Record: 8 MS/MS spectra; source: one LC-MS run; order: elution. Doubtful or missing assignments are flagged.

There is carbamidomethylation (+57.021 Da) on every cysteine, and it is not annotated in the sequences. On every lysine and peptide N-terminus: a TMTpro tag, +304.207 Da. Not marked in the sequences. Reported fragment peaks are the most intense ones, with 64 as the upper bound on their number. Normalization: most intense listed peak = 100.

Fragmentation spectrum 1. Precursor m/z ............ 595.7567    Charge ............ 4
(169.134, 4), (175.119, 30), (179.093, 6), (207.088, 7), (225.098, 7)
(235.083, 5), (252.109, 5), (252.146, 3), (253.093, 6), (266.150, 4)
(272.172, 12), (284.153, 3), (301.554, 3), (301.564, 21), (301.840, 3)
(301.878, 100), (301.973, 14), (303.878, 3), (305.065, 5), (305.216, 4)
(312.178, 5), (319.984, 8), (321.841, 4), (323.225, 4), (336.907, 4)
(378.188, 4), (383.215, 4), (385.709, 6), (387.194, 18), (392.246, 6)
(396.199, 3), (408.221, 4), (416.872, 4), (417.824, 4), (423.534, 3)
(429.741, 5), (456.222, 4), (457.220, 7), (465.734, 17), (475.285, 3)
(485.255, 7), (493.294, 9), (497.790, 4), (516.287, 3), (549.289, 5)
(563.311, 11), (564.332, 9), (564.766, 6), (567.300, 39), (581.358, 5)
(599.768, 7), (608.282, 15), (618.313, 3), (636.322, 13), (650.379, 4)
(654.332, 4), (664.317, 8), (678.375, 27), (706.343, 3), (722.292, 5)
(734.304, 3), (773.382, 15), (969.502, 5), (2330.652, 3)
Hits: {"STANHDSES(ph)PVHS(ph)PSAHR": "low, 60%", "STANHDS(ph)ESPVHS(ph)PSAHR": "low, 40%"}
The peaks do not settle the modification site.
Annotation for the first candidate:
- 175.12: y(1)+ +R
- 312.18: y(2)+ +H
- 383.22: y(3)+ +A
- 567.30: y(5)+ +PS
- 284.15: y(5)++
- 734.30: y(6)+ +S(ph)
- 392.25: b(1)+ +S
- 493.29: b(2)+ +T
- 564.33: b(3)+ +A
- 678.38: b(4)+ +N
- 408.22: b(5)++ +H
- 465.73: b(6)++ +D
- 549.29: y(5)-H2O+
- 636.32: y(6)-H3PO4+
- 773.38: y(7)-H3PO4+
- 387.19: y(7)-H3PO4++
- 969.50: y(9)-H3PO4+
- 485.26: y(9)-H3PO4++
- 475.29: b(2)-H2O+
- 457.22: b(6)-NH3++
- 564.77: b(8)-H2O++
- 608.28: b(9)-H3PO4++
- 706.34: b(11)-H3PO4++
- 650.38: a(4)+
- 225.10: int HD-CO
- 252.11: int NH
- 253.09: int HD
- 305.07: int HS(ph)
- 305.22: cleaved tag

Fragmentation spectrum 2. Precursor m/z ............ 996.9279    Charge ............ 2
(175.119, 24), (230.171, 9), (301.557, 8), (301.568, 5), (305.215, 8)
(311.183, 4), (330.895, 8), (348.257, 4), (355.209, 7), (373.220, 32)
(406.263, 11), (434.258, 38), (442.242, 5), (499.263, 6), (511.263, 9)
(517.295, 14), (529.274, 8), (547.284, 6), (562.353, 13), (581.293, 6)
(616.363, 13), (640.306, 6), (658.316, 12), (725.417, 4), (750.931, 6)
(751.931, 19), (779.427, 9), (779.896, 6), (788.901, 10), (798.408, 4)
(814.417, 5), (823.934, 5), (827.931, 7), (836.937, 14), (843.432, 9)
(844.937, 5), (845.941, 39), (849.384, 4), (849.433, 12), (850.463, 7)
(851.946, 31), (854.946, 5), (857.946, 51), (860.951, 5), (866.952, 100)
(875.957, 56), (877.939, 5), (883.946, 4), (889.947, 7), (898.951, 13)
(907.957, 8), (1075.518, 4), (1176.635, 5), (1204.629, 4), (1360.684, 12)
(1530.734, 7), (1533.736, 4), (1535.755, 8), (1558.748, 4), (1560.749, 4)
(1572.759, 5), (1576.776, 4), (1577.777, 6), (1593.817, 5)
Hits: {"EM(ox)VYAS(ph)RESS(ph)PTR": "fairly high, 85%", "EM(ox)VY(ph)ASRESS(ph)PTR": "very low, 10%"}
The peaks do not settle the modification site.
Error: +1.3 ppm | Explained intensity: 27% | Order not shown by the fragments: V3-Y4, A5-S10, P11-T12
Annotation for the first candidate:
- 175.12: y(1)+ +R
- 373.22: y(3)+ +PT
- 434.26: b(1)+ +E
- 581.29: b(2)+ +M(ox)
- 843.43: b(4)+ +VY
- 355.21: y(3)-H2O+
- 442.24: y(4)-H3PO4+
- 529.27: y(5)-H3PO4+
- 658.32: y(6)-H3PO4+
- 814.42: y(7)-H3PO4+
- 517.30: b(2)-CH4SO+
- 616.36: b(3)-CH4SO+
- 779.43: b(4)-CH4SO+
- 850.46: b(5)-CH4SO+
- 406.26: a(1)+
- 305.22: cleaved tag

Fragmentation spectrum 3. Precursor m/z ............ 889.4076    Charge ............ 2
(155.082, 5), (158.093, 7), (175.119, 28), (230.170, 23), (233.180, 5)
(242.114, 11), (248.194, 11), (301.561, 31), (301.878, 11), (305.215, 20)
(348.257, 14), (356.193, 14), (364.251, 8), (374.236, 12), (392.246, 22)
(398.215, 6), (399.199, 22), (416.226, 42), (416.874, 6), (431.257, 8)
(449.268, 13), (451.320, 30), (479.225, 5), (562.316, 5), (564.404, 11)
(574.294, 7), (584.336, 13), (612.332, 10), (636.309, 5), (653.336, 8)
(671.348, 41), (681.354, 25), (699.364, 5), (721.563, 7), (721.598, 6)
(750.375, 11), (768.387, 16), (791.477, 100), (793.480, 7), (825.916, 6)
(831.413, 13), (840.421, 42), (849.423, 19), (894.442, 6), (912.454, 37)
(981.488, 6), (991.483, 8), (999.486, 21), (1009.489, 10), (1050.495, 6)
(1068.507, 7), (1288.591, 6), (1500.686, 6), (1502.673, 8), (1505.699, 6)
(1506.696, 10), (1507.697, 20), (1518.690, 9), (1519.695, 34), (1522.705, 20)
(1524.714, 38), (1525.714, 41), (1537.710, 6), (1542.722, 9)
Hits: {"SGYSS(ph)PGSPGTPGSR": "medium, 80%", "SGYS(ph)SPGSPGTPGSR": "very low, 20%"}
The peaks do not settle the modification site.
Annotation for the first candidate:
- 175.12: y(1)+ +R
- 416.23: y(4)+ +PGS
- 574.29: y(6)+ +GT
- 671.35: y(7)+ +P
- 912.45: y(10)+ +PGS
- 392.25: b(1)+ +S
- 449.27: b(2)+ +G
- 612.33: b(3)+ +Y
- 699.36: b(4)+ +S
- 158.09: y(1)-NH3+
- 398.22: y(4)-H2O+
- 399.20: y(4)-NH3+
- 653.34: y(7)-H2O+
- 894.44: y(10)-H2O+
- 1068.51: y(12)-H3PO4+
- 1288.59: y(14)-H3PO4+
- 431.26: b(2)-H2O+
- 681.35: b(4)-H2O+
- 768.39: b(5)-H3PO4+
- 1009.49: b(8)-H3PO4+
- 364.25: a(1)+
- 584.34: a(3)+
- 840.42: precursor-H3PO4++
- 242.11: int PGS
- 305.22: cleaved tag

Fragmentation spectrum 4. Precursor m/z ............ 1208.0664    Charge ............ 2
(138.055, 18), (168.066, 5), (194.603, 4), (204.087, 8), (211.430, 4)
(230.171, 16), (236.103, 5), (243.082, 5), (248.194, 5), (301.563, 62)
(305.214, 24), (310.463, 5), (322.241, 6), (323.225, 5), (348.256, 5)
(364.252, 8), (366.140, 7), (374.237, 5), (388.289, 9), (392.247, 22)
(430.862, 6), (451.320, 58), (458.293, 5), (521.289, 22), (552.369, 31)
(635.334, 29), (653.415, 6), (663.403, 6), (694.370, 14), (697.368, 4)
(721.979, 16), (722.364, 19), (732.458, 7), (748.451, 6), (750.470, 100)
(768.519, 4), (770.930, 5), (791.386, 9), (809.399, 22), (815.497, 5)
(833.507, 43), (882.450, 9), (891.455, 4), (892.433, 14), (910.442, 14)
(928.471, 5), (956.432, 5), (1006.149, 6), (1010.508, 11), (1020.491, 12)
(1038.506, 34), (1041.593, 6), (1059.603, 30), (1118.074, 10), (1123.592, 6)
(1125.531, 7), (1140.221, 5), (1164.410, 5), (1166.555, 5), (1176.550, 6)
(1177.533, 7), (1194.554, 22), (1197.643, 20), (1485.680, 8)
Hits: {"SENSSTQSS(ph)PEM(ox)PTTK": "fairly high, 95%"}
Error: +0.5 ppm | Explained intensity: 64% | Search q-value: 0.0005 | Order not shown by the fragments: P10-M12
Annotation:
- 451.32: y(1)+ +K
- 552.37: y(2)+ +T
- 653.42: y(3)+ +T
- 750.47: y(4)+ +P
- 1123.59: y(7)+ +PEM(ox)
- 392.25: b(1)+ +S
- 521.29: b(2)+ +E
- 635.33: b(3)+ +N
- 722.36: b(4)+ +S
- 809.40: b(5)+ +S
- 910.44: b(6)+ +T
- 1038.51: b(7)+ +Q
- 1125.53: b(8)+ +S
- 732.46: y(4)-H2O+
- 833.51: y(5)-CH4SO+
- 1059.60: y(7)-CH4SO+
- 791.39: b(5)-H2O+
- 892.43: b(6)-H2O+
- 1020.49: b(7)-H2O+
- 1194.55: b(9)-H3PO4+
- 364.25: a(1)+
- 694.37: a(4)+
- 882.45: a(6)+
- 1010.51: a(7)+
- 305.21: cleaved tag

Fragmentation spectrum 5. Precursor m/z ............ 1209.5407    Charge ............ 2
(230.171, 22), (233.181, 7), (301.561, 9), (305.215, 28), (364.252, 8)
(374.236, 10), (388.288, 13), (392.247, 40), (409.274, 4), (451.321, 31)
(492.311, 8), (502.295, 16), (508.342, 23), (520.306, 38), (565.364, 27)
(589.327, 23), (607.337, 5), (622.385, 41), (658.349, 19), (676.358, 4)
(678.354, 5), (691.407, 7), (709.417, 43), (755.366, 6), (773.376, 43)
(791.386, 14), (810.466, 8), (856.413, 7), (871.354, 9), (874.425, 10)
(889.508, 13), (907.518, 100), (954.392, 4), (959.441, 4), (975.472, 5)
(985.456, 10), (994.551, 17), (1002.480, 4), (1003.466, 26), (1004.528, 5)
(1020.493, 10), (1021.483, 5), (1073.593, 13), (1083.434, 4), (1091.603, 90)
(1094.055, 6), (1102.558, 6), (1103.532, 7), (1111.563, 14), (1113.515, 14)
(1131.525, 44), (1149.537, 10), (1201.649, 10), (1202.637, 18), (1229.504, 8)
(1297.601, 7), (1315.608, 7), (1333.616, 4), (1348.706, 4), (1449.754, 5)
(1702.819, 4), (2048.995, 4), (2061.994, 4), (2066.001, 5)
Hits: {"SQSS(ph)DT(ph)EQPSPTSGGGK": "fairly high, 85%", "SQS(ph)SDT(ph)EQPSPTSGGGK": "very low, 10%"}
The peaks do not settle the modification site.
Error: +0.9 ppm | Explained intensity: 63% | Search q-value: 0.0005 | Order not shown by the fragments: S4-T6, E7-Q8
Annotation for the first candidate:
- 451.32: y(1)+ +K
- 508.34: y(2)+ +G
- 565.36: y(3)+ +G
- 622.39: y(4)+ +G
- 709.42: y(5)+ +S
- 810.47: y(6)+ +T
- 907.52: y(7)+ +P
- 994.55: y(8)+ +S
- 1091.60: y(9)+ +P
- 1348.71: y(11)+ +EQ
- 392.25: b(1)+ +S
- 520.31: b(2)+ +Q
- 607.34: b(3)+ +S
- 691.41: y(5)-H2O+
- 889.51: y(7)-H2O+
- 1073.59: y(9)-H2O+
- 1201.65: y(10)-H2O+
- 1202.64: y(10)-NH3+
- 502.30: b(2)-H2O+
- 589.33: b(3)-H2O+
- 676.36: b(4)-H3PO4+
- 791.39: b(5)-H3PO4+
- 871.35: b(5)-H2O+
- 1229.50: b(8)-H3PO4+
- 364.25: a(1)+
- 492.31: a(2)+
- 305.22: cleaved tag

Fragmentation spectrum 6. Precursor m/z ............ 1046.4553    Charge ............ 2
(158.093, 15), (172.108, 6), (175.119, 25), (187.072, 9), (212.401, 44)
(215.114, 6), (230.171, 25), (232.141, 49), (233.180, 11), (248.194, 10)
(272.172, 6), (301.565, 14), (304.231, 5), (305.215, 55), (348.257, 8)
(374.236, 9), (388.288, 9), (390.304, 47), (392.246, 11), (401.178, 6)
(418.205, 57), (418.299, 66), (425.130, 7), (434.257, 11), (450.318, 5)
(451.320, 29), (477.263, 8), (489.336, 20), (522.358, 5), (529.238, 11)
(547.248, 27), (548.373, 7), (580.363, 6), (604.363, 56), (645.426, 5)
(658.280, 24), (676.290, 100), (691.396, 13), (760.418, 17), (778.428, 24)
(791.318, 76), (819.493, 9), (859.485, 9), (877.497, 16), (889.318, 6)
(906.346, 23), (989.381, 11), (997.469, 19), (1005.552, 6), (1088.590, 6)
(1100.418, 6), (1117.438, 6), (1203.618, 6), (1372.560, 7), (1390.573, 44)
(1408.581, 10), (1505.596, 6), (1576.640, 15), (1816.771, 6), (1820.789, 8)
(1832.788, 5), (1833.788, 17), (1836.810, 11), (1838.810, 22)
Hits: {"IADSSVQT(ph)DDEEGEGR": "high, 99%"}
Error: -0.3 ppm | Explained intensity: 72% | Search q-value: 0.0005 | Order not shown by the fragments: G13-E14
Annotation:
- 175.12: y(1)+ +R
- 232.14: y(2)+ +G
- 418.21: y(4)+ +GE
- 547.25: y(5)+ +E
- 676.29: y(6)+ +E
- 791.32: y(7)+ +D
- 906.35: y(8)+ +D
- 418.30: b(1)+ +I
- 489.34: b(2)+ +A
- 604.36: b(3)+ +D
- 691.40: b(4)+ +S
- 778.43: b(5)+ +S
- 877.50: b(6)+ +V
- 1005.55: b(7)+ +Q
- 158.09: y(1)-NH3+
- 215.11: y(2)-NH3+
- 401.18: y(4)-NH3+
- 529.24: y(5)-H2O+
- 658.28: y(6)-H2O+
- 889.32: y(8)-NH3+
- 989.38: y(9)-H3PO4+
- 1117.44: y(10)-H3PO4+
- 1390.57: y(13)-H3PO4+
- 1505.60: y(14)-H3PO4+
- 1576.64: y(15)-H3PO4+
- 760.42: b(5)-H2O+
- 859.49: b(6)-H2O+
- 1088.59: b(8)-H3PO4+
- 1203.62: b(9)-H3PO4+
- 390.30: a(1)+
- 997.47: precursor-H3PO4++
- 187.07: int AD
- 305.22: cleaved tag

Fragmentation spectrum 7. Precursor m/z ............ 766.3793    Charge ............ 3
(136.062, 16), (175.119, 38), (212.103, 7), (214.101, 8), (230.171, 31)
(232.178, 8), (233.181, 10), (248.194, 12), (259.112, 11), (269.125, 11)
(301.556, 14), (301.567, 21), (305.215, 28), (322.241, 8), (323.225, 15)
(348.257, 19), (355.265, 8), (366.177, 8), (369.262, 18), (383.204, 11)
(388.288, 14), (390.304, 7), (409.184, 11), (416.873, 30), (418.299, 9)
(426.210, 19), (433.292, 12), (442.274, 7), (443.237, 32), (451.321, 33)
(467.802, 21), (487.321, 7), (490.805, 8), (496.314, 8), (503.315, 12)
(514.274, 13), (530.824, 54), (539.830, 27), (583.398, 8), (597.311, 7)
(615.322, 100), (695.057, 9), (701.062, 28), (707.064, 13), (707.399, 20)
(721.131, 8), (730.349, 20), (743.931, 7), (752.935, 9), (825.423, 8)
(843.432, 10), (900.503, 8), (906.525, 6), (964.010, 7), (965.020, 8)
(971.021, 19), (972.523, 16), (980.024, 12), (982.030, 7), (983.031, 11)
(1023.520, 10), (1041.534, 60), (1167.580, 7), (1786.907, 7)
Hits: {"KQS(ph)GS(ph)PTLDTAPNGR": "fairly high, 90%", "KQS(ph)GSPT(ph)LDTAPNGR": "very low, 5%"}
The peaks do not settle the modification site.
Error: +2.2 ppm | Explained intensity: 40% | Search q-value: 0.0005 | Order not shown by the fragments: S3-S5, P6-T7, P12-G14
Annotation for the first candidate:
- 175.12: y(1)+ +R
- 443.24: y(4)+ +PNG
- 514.27: y(5)+ +A
- 615.32: y(6)+ +T
- 730.35: y(7)+ +D
- 843.43: y(8)+ +L
- 1041.53: y(10)+ +PT
- 369.26: b(1)++ +K
- 433.29: b(2)++ +Q
- 426.21: y(4)-NH3+
- 597.31: y(6)-H2O+
- 825.42: y(8)-H2O+
- 1023.52: y(10)-H2O+
- 1167.58: y(12)-H3PO4+
- 467.80: b(3)-H3PO4++
- 496.31: b(4)-H3PO4++
- 269.13: int PNG
- 305.22: cleaved tag

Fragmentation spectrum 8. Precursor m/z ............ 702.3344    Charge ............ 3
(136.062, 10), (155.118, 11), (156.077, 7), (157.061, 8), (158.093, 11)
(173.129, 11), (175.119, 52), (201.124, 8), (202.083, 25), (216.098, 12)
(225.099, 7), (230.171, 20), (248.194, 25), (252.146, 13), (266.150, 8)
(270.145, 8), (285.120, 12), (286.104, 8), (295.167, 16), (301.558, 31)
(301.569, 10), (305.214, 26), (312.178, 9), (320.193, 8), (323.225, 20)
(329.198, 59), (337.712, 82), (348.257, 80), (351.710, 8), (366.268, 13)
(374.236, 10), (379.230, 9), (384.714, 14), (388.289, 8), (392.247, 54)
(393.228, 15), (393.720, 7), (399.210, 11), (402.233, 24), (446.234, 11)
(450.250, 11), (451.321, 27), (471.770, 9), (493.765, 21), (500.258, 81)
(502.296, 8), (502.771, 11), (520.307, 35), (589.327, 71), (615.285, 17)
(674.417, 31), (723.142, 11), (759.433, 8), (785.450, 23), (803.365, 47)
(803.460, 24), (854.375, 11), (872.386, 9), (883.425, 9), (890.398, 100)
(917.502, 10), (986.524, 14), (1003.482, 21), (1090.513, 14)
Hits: {"SQS(ph)LTNSLSTSDTSHR": "high, 98%"}
Error: +2.6 ppm | Explained intensity: 48% | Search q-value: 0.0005 | Order not shown by the fragments: S3-N6, T10-S11
Annotation:
- 175.12: y(1)+ +R
- 312.18: y(2)+ +H
- 399.21: y(3)+ +S
- 500.26: y(4)+ +T
- 615.29: y(5)+ +D
- 803.37: y(7)+ +TS
- 890.40: y(8)+ +S
- 1003.48: y(9)+ +L
- 1090.51: y(10)+ +S
- 392.25: b(1)+ +S
- 520.31: b(2)+ +Q
- 158.09: y(1)-NH3+
- 872.39: y(8)-H2O+
- 502.30: b(2)-H2O+
- 589.33: b(3)-H3PO4+
- 803.46: b(5)-H3PO4+
- 883.43: b(5)-H2O+
- 917.50: b(6)-H3PO4+
- 173.13: int SL-CO
- 201.12: int SL
- 202.08: int NS
- 216.10: int TN
- 225.10: int SH
- 305.21: cleaved tag

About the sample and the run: The sample originates from Mus musculus. Experimental condition: material: brain. Protease used: trypsin. Acquisition details: instrument Q Exactive HF, fragmentation HCD.